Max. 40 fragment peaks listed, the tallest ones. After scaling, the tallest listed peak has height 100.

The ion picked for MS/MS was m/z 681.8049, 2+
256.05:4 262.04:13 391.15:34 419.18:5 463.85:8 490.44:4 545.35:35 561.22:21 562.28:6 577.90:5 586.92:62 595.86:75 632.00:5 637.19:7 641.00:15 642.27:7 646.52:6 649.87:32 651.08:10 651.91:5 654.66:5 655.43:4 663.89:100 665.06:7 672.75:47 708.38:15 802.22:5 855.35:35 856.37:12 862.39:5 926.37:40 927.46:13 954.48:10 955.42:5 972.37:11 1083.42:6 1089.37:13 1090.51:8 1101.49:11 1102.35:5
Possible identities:
  ATTYAM[+15.9949]M[+15.9949]GIESR (confidence 99%)
PTMs: oxidation on M6 and oxidation on M7
Elemental formula: C55H91N15O21S2
Monoisotopic mass: 1361.5955 Da
Error: -0.2 ppm
Intensity explained: 63%
Bonds covered: 9 of 11
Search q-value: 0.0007
Matched peaks:
256.05 4 b3-H2O
262.04 13 y2
391.15 34 y3
419.18 5 b4-H2O
463.85 8 y8 2+
490.44 4 n/a
545.35 35 y9 2+
561.22 21 y5
562.28 6 y5 iso1
577.90 5 n/a
586.92 62 n/a
595.86 75 y10 2+
632.00 5 n/a
637.19 7 b6-H2O
641.00 15 n/a
642.27 7 n/a
646.52 6 y11 2+
649.87 32 n/a
651.08 10 n/a
651.91 5 n/a
654.66 5 n/a
655.43 4 n/a
663.89 100 n/a
665.06 7 n/a
672.75 47 p-H2O 2+
708.38 15 y6
802.22 5 b7
855.35 35 y7
856.37 12 y7 iso1
862.39 5 n/a
926.37 40 y8
927.46 13 y8 iso1
954.48 10 b9-H2O
955.42 5 b9-H2O iso1
972.37 11 b9
1083.42 6 b10-H2O
1089.37 13 y9
1090.51 8 y9 iso1
1101.49 11 b10
1102.35 5 b10 iso1

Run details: The digesting enzyme was trypsin. The instrument in this experiment was LTQ Orbitrap Velos; ions were fragmented by CID. MS2 resolution: low (0.5 m/z tolerance).